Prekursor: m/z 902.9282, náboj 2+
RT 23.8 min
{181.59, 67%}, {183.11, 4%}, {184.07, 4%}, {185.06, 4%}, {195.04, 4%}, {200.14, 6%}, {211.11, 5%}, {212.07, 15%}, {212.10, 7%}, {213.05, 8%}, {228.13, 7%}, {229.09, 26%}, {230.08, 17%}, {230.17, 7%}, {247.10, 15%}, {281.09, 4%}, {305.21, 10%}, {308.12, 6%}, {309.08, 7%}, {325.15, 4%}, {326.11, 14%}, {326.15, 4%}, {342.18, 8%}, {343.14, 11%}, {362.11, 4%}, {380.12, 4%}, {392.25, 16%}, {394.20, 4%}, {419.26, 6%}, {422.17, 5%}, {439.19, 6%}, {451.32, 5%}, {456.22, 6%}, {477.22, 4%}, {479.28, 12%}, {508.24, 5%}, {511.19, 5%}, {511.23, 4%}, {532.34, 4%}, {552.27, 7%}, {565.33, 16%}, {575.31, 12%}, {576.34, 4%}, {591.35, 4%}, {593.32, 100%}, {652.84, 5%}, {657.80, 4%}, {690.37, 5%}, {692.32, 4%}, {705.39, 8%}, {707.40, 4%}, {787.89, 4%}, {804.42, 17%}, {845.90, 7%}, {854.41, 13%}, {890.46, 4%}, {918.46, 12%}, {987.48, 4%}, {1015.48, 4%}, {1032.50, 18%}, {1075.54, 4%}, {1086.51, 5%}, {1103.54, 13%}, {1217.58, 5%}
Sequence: (tmtpro)-SSNPNNNANNNLNN - confident
PTMs: a TMTpro tag on the N-terminus; Precursor error: -0.1 ppm; Intensity explained: 57%; Bonds covered: 10 of 13; Peptide ends: one end was not made by the enzyme; Order taken from the database: N10-L12
Marked peaks: 200.14 int(NL-CO), 212.10 int(NP), 228.13 int(NL), 229.09 y(2)-H2O, 230.08 y(2)-NH3, 247.10 y(2), 305.21 tag ion, 326.15 int(NPN), 342.18 y(3)-H2O, 343.14 int(NNN), 392.25 b(1), 456.22 y(4)-H2O, 479.28 b(2), 511.23 int(PNNNA), 565.33 a(3), 575.31 b(3)-H2O, 593.32 b(3), 690.37 b(4), 804.42 b(5), 890.46 a(6), 918.46 b(6), 1015.48 b(7)-NH3, 1032.50 b(7), 1075.54 a(8), 1086.51 b(8)-NH3, 1103.54 b(8), 1217.58 b(9)

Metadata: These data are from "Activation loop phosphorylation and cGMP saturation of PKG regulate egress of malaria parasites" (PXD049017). Sample organism: Plasmodium falciparum 3D7. Recorded for this sample: strain: 3D7; material: schizonts; treatment: compound 2 for 2 h then washout for 15 min; extract: phosphopeptides (SMOAC TiO2 and Fe-NTA), high pH reversed-phase fraction; tmt mix: PKG-GFP control, pkg T695A and pkg T695E lines (rapamycin treated), 3 biological x 2 technical replicates; fraction: 4. For digestion, trypsin was used. Fragmentation: HCD; instrument: Orbitrap Eclipse.